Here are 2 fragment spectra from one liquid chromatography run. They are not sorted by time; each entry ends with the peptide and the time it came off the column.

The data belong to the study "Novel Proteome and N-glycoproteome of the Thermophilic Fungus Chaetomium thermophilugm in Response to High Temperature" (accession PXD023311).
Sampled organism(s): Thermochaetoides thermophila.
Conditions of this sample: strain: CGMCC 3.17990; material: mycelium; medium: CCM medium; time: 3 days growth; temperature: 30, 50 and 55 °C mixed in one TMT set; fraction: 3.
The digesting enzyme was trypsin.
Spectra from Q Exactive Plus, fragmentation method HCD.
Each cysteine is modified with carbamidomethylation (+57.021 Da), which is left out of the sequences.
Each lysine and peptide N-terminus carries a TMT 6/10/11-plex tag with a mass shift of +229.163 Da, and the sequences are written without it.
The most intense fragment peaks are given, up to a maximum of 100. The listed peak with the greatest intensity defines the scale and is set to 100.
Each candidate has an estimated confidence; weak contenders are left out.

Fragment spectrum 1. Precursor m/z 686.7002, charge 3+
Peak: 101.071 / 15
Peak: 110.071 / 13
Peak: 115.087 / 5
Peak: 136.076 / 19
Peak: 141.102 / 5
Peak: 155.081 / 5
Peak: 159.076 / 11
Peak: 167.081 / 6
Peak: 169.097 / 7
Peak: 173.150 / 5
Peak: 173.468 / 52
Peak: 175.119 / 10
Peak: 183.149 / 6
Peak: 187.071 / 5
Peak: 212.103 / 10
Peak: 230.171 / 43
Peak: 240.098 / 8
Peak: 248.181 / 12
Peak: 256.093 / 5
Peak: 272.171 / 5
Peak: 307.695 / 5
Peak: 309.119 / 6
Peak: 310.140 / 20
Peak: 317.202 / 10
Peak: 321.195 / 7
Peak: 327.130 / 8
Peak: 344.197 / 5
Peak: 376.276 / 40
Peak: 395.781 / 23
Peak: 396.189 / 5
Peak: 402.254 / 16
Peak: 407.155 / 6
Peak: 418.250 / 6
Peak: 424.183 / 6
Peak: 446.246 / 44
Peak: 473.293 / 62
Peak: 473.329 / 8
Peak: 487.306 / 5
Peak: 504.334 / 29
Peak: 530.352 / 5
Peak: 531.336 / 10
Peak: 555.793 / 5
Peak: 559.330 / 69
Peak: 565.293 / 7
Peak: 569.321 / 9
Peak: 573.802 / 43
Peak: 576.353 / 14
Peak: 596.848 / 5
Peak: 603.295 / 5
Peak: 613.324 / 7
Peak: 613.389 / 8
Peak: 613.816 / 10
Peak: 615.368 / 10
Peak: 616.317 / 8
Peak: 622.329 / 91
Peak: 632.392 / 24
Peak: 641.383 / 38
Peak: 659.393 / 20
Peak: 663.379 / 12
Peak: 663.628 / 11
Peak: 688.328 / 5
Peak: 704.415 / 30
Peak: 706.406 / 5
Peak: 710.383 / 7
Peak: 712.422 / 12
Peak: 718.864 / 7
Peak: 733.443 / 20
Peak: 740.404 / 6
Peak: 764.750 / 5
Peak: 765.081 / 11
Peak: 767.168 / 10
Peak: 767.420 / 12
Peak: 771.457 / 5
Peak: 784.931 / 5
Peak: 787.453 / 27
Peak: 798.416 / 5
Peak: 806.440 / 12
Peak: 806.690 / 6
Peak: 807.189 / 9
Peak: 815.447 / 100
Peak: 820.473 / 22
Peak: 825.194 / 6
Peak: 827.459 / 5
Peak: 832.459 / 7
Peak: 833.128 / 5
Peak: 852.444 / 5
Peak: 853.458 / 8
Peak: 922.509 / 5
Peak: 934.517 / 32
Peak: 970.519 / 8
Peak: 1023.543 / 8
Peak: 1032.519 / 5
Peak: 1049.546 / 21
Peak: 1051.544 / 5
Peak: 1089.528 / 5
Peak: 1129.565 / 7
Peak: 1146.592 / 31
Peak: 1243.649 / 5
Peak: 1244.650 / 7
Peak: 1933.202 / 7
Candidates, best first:
  SELQQPPN[Deamidated]NSTQQK, probable, 85%
  SELQQPPNN[Deamidated]STQQK, unlikely, 10%
The doubt is over which residue is modified.
Fragment ions for the first candidate:
101.071: Imm-Q
230.171: tag ion
310.140: internal-PPN[Deamidated]
317.202: b1
327.130: internal-PN[Deamidated]N
376.276: y1
418.250: a2
424.183: internal-PPN[Deamidated]N
446.246: b2
487.306: y2-NH3
504.334: y2
531.336: a3
559.330: b3
565.293: y8-NH3²⁺
573.802: y8²⁺
613.324: y9-H2O²⁺
613.816: y9-NH3²⁺
615.368: y3-NH3
622.329: y9²⁺
632.392: y3
733.443: y4
787.453: a5
798.416: b5-NH3
815.447: b5
820.473: y5
934.517: y6
1032.519: y7-NH3
1049.546: y7
1129.565: y8-NH3
1146.592: y8
1243.649: y9
1244.650: y9 M+1
Elution time: 17.3 minutes

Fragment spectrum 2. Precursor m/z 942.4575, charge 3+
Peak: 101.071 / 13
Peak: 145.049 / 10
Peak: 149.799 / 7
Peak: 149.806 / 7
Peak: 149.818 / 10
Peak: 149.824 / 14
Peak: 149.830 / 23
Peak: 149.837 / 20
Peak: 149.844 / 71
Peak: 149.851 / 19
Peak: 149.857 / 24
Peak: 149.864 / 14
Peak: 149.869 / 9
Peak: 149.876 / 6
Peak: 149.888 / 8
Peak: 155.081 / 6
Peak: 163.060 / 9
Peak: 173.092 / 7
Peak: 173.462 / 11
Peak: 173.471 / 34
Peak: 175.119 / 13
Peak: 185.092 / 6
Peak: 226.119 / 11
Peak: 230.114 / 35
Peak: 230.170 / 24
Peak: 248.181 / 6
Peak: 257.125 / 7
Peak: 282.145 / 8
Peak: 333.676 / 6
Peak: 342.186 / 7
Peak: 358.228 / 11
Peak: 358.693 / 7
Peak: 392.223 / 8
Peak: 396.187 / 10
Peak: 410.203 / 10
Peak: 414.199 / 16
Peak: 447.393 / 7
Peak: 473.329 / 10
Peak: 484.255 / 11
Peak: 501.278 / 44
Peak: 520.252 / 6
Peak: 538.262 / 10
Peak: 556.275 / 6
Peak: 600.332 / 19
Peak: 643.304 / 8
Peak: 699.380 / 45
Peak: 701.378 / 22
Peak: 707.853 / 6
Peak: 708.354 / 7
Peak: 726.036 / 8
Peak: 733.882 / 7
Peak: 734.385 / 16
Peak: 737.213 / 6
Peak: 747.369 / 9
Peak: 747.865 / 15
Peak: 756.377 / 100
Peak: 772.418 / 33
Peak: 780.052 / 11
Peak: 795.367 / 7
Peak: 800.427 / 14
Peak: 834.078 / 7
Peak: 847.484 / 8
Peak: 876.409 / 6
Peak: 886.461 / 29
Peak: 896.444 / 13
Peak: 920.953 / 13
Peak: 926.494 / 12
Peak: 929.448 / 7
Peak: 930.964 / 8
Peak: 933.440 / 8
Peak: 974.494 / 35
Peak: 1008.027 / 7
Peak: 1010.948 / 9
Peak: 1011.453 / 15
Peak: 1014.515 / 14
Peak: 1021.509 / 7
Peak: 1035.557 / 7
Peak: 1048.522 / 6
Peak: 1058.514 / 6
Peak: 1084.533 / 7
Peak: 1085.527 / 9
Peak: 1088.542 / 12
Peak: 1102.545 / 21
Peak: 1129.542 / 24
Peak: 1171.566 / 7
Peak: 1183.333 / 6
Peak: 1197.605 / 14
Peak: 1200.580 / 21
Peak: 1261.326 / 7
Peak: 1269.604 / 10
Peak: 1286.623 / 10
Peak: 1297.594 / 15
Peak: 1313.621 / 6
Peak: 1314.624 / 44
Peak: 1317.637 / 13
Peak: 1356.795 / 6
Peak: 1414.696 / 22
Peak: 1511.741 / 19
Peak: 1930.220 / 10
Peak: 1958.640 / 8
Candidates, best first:
  QNQTANQN[Deamidated]ANPPSQQSSTPTPGATR, confident, 98%
Fragment ions:
101.071: Imm-Q
155.081: internal-PG
173.092: internal-TA
175.119: y1
185.092: internal-PS
226.119: internal-PGA
230.114: internal-QT
230.170: tag ion
257.125: internal-QQ
282.145: internal-PPS
358.228: b1
396.187: internal-NPPS
410.203: internal-PPSQ
484.255: y5-NH3
501.278: y5
538.262: internal-PPSQQ
600.332: b3
699.380: y7
701.378: b4
707.853: y14²⁺
708.354: y14²⁺ M+1
747.369: y15-H2O²⁺
747.865: y15-NH3²⁺
756.377: y15²⁺
772.418: b5
800.427: y8
886.461: b6
974.494: y10
1014.515: b7
1084.533: y11-H2O
1085.527: y11-NH3
1102.545: y11
1129.542: b8
1200.580: b9
1286.623: a10
1297.594: b10-NH3
1314.624: b10
1317.637: y13
1414.696: y14
1511.741: y15
Elution time: 12.3 minutes